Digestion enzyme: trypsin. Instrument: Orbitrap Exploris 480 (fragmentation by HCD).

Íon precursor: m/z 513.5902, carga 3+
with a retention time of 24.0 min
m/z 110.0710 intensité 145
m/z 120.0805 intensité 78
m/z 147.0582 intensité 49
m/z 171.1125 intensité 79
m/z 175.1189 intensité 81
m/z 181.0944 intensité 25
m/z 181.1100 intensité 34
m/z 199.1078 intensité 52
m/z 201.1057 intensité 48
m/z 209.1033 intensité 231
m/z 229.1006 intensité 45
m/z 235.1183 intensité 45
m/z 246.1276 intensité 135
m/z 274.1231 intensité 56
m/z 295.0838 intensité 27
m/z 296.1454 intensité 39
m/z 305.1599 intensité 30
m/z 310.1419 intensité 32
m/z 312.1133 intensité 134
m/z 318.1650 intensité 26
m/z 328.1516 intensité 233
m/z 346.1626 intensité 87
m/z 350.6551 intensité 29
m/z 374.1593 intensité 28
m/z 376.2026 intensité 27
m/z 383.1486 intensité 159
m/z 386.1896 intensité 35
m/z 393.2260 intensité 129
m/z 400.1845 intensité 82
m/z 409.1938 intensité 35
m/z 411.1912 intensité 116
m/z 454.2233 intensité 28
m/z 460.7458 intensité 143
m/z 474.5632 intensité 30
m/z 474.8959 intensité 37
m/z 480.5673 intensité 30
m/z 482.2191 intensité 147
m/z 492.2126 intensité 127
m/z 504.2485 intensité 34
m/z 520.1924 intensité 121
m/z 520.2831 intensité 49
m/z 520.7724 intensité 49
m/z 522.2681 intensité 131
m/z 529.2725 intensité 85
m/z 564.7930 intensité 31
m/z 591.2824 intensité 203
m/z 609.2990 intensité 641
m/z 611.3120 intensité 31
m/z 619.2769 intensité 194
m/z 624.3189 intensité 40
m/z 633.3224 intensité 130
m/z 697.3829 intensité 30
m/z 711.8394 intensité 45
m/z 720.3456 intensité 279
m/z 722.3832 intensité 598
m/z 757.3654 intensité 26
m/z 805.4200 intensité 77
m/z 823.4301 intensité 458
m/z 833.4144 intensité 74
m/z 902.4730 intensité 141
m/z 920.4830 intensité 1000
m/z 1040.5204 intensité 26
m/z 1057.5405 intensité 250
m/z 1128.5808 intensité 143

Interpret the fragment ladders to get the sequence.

Given a precursor m/z of 513.5902 and a charge of 3+, the neutral mass equals 1537.749 Da.

y ions, from the C-terminus, starting at water plus a proton (19.018):
y1 175.1189: +156.1011 = R
y3 393.2260: +218.1071 = tentatively A + F, order unknown
y4 522.2681: +129.0421 = E
y5 609.2990: +87.0309 = S
y6 722.3832: +113.0842 = L/I
y7 823.4301: +101.0469 = T
y8 920.4830: +97.0529 = P
y9 1057.5405: +137.0575 = H
y10 1128.5808: +71.0403 = A
MH+ minus the last y ion: 410.18 = an open gap

b series from the N-terminal end, starting value H+ (1.007):
b2 274.1231: +273.1158 = tentatively C(+57.02) + L/I, or S + W, order unknown
b4 482.2191: +208.0960 = tentatively A + H, order unknown
b5 619.2769: +137.0578 = H

Across the two ladders, b 274.1231 to the complement of y 1128.5808: 137.06 = H

These steps get as far as (273.1158 Da)HAHPTLSE(218.1071 Da)R, leaving the gaps open. I and L are not distinguished.

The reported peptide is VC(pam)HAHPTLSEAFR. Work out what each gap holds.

VC(pam) weighs 273.115, for the gap of 273.1158.
AF weighs 218.106, for the gap of 218.1071.
Total: 1537.746 Da calculated, 1537.749 Da from the precursor.

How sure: 0.90
Matched peaks: 175.1189 y1 | 393.2260 y3 | 522.2681 y4 | 609.2990 y5 | 722.3832 y6 | 823.4301 y7 | 920.4830 y8 | 460.7458 y8^2 | 1057.5405 y9 | 529.2725 y9^2 | 1128.5808 y10 | 564.7930 y10^2 | 633.3224 y11^2 | 720.3456 y12^2 | 480.5673 y12^3 | 274.1231 b2 | 482.2191 b4 | 619.2769 b5 | 310.1419 b5^2 | 409.1938 b7^2 | 305.1599 y2-NH3 | 591.2824 y5-H2O | 296.1454 y5-H2O^2 | 805.4200 y7-H2O | 902.4730 y8-H2O | 1040.5204 y9-NH3 | 624.3189 y11-H2O^2 | 711.8394 y12-NH3^2 | 400.1845 b7-H2O^2 | 246.1276 a2 | 454.2233 a4 | 171.1125 internal PT-CO | 181.1100 internal HA-CO | 199.1078 internal PT | 209.1033 internal HA | 235.1183 internal HP | 312.1133 internal C(pam)H | 346.1626 internal HAH | 383.1486 internal C(pam)HA | 110.0710 immonium H | 120.0805 immonium F